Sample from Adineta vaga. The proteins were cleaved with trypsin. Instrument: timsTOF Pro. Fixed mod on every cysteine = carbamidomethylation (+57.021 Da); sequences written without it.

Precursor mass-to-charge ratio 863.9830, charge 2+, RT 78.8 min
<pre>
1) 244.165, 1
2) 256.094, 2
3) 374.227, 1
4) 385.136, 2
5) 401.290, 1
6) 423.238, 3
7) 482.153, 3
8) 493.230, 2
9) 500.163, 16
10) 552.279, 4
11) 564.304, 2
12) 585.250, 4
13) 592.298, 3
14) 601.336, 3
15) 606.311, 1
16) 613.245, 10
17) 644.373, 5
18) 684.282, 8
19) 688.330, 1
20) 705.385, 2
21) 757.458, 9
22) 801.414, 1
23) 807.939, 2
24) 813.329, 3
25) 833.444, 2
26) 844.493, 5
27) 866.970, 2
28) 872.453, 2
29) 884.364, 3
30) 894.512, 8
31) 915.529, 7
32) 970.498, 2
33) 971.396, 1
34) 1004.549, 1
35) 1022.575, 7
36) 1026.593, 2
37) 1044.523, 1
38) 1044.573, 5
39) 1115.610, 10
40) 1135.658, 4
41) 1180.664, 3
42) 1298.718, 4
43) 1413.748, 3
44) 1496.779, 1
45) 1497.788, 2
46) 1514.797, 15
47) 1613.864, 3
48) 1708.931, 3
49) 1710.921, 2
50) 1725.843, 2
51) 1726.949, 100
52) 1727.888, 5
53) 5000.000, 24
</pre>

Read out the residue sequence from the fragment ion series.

The precursor has m/z 863.9830 and charge 2+, which gives a neutral mass of 1725.951 Da.

y series, C-terminal residue first, counted from water plus a proton (19.018):
y? 401.290: +382.272 = unidentified residues
y? 644.373: +243.083 = a gap, perhaps D + Q, or E + N, or G + W
y? 757.458: +113.085 = L/I
y? 894.512: +137.054 = H
y? 1022.575: +128.063 = Q
y? 1135.658: +113.083 = L/I
y? 1298.718: +163.060 = Y
y? 1413.748: +115.030 = D
y? 1514.797: +101.049 = T
y? 1613.864: +99.067 = V
Intact peptide (MH+) less the final y ion: 113.09 = L/I

Start at 1.007 (a proton) and follow the b series from the N-terminus:
b? 592.298: +591.291 = unidentified residues
b? 705.385: +113.087 = L/I
b? 833.444: +128.059 = Q
b? 970.498: +137.054 = H

That gives LVTDYLQHL[243.083][382.272]; these steps do not settle the rest. L stands for leucine or isoleucine, which have the same mass.

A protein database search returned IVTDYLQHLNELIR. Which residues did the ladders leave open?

Gap 243.083 -> NE (243.086)
Gap 382.272 -> LIR (382.269)
Calculated mass 1725.941 Da; observed 1725.951 Da.

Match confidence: 0.99
Assigned peaks:
y3: 401.290
y5: 644.373
y6: 757.458
y7: 894.512
y8: 1022.575
y9: 1135.658
y10: 1298.718
y11: 1413.748
y12: 1514.797
y13: 1613.864
b5: 592.298
b6: 705.385
b7: 833.444
b8: 970.498
y12-H2O: 1496.779
a5: 564.304
prec: 1726.949
int TDYL: 493.230
y12-H2O iso1: 1497.788